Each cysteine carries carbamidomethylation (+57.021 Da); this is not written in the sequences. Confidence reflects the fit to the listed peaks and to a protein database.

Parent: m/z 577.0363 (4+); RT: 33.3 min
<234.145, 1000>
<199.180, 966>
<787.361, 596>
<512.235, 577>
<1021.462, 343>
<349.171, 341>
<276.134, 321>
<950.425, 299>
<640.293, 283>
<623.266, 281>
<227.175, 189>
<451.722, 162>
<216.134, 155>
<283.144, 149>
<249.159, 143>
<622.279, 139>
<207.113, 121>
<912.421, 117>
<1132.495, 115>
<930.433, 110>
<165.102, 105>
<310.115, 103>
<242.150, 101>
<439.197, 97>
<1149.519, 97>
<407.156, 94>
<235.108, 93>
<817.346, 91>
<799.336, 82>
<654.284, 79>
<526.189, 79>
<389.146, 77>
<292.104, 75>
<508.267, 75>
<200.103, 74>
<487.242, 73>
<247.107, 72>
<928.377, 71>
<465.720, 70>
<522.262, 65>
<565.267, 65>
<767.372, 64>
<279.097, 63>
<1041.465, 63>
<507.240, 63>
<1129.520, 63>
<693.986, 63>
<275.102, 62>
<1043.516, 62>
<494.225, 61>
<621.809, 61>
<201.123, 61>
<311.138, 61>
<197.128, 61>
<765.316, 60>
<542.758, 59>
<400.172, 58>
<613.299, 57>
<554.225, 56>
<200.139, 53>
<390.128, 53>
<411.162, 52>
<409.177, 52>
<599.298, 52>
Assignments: y2 = 234.15, a2 = 199.18, y6 = 787.36, y4 = 512.24, y8 = 1021.46, y3 = 349.17, internal FQ = 276.13, y7 = 950.43, y5 = 640.29, y5-NH3 = 623.27, b2 = 227.18, y2-H2O = 216.13, internal YF-CO = 283.14, y5-H2O = 622.28, internal AY-CO = 207.11, y9-NH3 = 1132.50, internal GDH = 310.12, internal IQ = 242.15, internal YFQ = 439.20, y9 = 1149.52, internal QYD = 407.16, internal AY = 235.11, internal QA = 200.10, b9++ = 522.26, internal YD = 279.10, b9 = 1043.52, y4-H2O = 494.23, internal YF = 311.14, internal FQYD = 554.23, internal GDHT = 411.16
Ranked matches:
  IIGDHTDKYIQAYFQYDSK (99%)
Mods: none; Elemental formula: C106H153N25O33; Theoretical neutral mass: 2304.1063 Da; Precursor error: +4.3 ppm; Intensity explained: 73%; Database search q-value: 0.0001; Protein match: Pyruvate:ferredoxin oxidoreductase (nifJ, C7GD83)

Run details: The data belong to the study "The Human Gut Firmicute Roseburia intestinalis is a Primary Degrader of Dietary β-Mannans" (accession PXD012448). This sample is of Roseburia intestinalis L1-82 origin. Recorded for this sample: strain: L1-82; genome: PRJNA30005; medium: YCFA with 0.5% glucose; time: mid-exponential phase. Enzyme: trypsin. For these measurements the instrument was Q Exactive and fragmentation was done by HCD.